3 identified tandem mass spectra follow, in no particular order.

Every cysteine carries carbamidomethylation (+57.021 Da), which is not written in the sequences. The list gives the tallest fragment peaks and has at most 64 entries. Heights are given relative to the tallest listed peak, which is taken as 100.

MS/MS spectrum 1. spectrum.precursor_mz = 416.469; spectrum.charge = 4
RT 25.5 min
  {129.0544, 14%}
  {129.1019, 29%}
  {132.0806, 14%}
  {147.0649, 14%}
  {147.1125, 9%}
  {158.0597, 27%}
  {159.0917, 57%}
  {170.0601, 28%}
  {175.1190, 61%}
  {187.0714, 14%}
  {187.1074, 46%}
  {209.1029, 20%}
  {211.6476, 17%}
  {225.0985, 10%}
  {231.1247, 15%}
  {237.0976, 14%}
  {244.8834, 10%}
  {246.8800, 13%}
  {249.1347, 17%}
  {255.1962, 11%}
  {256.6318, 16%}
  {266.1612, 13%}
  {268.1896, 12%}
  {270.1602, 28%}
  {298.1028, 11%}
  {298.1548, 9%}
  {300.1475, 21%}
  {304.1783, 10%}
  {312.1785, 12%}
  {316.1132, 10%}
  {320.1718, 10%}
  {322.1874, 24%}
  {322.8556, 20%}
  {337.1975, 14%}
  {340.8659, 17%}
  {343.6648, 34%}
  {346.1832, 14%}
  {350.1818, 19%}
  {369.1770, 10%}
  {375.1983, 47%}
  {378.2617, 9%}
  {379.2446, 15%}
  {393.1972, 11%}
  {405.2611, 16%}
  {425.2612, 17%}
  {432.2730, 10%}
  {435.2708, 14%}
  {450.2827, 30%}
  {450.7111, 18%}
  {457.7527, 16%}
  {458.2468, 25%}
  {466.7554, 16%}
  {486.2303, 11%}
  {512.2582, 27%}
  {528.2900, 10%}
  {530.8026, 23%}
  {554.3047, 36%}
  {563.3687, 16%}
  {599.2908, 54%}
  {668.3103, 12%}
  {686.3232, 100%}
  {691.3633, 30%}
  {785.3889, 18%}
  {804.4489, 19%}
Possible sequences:
1. KHALLEADVSSHAER, probability 99%
Peaks accounted for:
ion	m/z
y1	175.1190
internal-AD	187.0714
internal-VS	187.1074
internal-HA	209.1029
internal-SH	225.0985
b2-NH3	249.1347
y4++	256.6318
b2	266.1612
internal-EAD-H2O	298.1028
y5++	300.1475
internal-EAD	316.1132
b3-NH3	320.1718
internal-HAL	322.1874
b3	337.1975
y6++	343.6648
y13++++	350.1818
y3	375.1983
y7++	393.1972
b4-H2O	432.2730
internal-HALL	435.2708
b4	450.2827
y8++	450.7111
y9++	486.2303
y4	512.2582
b5	563.3687
y5	599.2908
y6-H2O	668.3103
y6	686.3232
y7	785.3889

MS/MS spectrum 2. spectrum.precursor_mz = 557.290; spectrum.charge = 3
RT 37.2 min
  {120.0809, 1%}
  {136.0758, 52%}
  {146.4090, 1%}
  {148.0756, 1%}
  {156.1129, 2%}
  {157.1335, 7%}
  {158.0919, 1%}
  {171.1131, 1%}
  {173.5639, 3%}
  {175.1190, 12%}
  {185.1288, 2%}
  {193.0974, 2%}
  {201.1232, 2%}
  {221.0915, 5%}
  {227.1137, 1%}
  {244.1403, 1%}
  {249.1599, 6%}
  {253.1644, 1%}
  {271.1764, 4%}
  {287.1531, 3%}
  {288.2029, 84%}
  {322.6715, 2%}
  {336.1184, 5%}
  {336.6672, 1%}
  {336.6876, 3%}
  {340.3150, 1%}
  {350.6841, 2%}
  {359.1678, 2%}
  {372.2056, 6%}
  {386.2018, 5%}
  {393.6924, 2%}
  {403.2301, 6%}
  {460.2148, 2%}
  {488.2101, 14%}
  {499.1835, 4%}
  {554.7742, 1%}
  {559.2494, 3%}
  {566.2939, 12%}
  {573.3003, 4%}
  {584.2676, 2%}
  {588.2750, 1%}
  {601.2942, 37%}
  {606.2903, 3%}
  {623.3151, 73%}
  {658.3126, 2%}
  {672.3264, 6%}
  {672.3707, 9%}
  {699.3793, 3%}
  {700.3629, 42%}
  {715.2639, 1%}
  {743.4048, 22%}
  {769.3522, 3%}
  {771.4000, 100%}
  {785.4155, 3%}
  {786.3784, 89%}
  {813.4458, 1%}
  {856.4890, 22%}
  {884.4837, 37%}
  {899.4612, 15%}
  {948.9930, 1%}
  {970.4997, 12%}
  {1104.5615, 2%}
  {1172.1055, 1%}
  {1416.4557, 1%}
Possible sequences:
1. SRDELVAIYGYDIR, probability 99%
Peaks accounted for:
ion	m/z
Imm-Y	136.0758
internal-AI-CO	157.1335
y1-NH3	158.0919
internal-VA	171.1131
y1	175.1190
internal-AI	185.1288
internal-YG-CO	193.0974
internal-YG	221.0915
b2-NH3	227.1137
b2	244.1403
y2-NH3	271.1764
y2	288.2029
internal-GYD	336.1184
b6++	350.6841
b3	359.1678
b7++	386.2018
y6++	393.6924
y3	403.2301
a4	460.2148
b4	488.2101
internal-YGYD	499.1835
y4	566.2939
a5	573.3003
b5-NH3	584.2676
b5	601.2942
y5-NH3	606.2903
y5	623.3151
a6	672.3707
b6	700.3629
a7	743.4048
y6-NH3	769.3522
b7	771.4000
y6	786.3784
a8	856.4890
b8	884.4837
y7	899.4612
y8	970.4997
b10	1104.5615

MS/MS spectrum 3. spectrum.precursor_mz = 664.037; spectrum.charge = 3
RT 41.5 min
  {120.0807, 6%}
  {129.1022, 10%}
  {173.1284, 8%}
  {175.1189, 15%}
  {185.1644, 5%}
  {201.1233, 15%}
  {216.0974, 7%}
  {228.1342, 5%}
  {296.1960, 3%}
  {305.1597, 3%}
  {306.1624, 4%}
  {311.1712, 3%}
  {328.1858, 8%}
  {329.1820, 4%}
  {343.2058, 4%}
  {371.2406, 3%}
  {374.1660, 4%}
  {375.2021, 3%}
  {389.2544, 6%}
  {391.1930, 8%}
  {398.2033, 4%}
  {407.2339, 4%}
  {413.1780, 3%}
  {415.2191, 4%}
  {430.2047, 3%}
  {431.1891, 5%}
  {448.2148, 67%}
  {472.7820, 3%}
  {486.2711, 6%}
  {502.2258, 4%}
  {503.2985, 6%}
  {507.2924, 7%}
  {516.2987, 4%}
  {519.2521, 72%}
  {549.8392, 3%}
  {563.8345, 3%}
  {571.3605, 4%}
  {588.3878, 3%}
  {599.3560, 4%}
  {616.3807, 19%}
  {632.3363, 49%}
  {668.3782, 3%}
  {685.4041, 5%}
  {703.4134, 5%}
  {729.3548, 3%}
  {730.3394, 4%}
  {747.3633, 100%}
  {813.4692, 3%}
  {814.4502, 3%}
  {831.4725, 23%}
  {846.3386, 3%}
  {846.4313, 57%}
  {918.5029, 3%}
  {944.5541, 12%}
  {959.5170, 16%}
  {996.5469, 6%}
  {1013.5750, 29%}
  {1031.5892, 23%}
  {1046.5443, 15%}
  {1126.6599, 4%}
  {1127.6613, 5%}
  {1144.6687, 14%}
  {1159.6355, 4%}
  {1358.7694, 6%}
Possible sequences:
1. KFLNISQLSLVDLAGSER, probability 99%
Peaks accounted for:
ion	m/z
Imm-F	120.0807
internal-IS-CO	173.1284
y1	175.1189
internal-IS	201.1233
y4-NH3++	216.0974
internal-LN	228.1342
internal-ISQ-H2O	311.1712
internal-LVD	328.1858
internal-ISQ	329.1820
b6-H2O++	343.2058
b3-H2O	371.2406
y3-NH3	374.1660
internal-FLN	375.2021
b3	389.2544
y3	391.1930
b7-H2O++	407.2339
internal-SLVD	415.2191
y4-H2O	430.2047
y4-NH3	431.1891
y4	448.2148
b8++	472.7820
b4-NH3	486.2711
y5-NH3	502.2258
b4	503.2985
b9-H2O++	507.2924
b9++	516.2987
y5	519.2521
b10-H2O++	563.8345
a5	588.3878
b5-NH3	599.3560
b5	616.3807
y6	632.3363
b6-H2O	685.4041
b6	703.4134
y7-H2O	729.3548
y7-NH3	730.3394
y7	747.3633
b7-H2O	813.4692
b7-NH3	814.4502
b7	831.4725
y8	846.4313
b8	944.5541
y9	959.5170
b9-H2O	1013.5750
b9	1031.5892
y10	1046.5443
b10-H2O	1126.6599
b10-H2O M+1	1127.6613
b10	1144.6687
y11	1159.6355
b12	1358.7694

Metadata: Proteolysis was carried out with trypsin. Instrument for these spectra: Orbitrap Fusion.